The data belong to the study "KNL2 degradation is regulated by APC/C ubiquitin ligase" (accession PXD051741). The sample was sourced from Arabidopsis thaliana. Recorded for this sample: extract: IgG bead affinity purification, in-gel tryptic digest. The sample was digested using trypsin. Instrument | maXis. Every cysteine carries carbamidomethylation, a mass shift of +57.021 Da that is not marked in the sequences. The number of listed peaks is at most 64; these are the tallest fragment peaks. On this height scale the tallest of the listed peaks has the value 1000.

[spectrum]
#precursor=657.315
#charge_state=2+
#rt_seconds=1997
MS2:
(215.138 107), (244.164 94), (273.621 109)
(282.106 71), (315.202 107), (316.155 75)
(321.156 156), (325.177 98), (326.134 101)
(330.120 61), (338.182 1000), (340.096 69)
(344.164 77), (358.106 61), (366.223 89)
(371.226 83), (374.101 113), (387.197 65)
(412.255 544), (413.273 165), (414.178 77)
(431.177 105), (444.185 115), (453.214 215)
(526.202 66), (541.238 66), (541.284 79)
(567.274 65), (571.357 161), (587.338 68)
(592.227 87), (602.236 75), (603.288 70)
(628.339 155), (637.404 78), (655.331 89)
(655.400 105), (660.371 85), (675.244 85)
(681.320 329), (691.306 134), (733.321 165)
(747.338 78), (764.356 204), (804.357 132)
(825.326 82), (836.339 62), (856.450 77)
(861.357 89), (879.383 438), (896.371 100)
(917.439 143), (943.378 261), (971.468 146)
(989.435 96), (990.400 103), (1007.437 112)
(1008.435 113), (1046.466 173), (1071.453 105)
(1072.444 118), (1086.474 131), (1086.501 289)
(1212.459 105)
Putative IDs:
1. NIDDSDLEPAPK (0.99)
PTMs: none; Molecular formula: C55H88N14O23; Intensity explained: 15%; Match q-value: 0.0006; Precursor neutral mass: 1312.615 Da
Peak annotations: y(2) 244.16, y(3) 315.20, b(3)-NH3 326.13, y(4) 412.26, y(8) 856.45, y(9) 971.47, y(10) 1086.50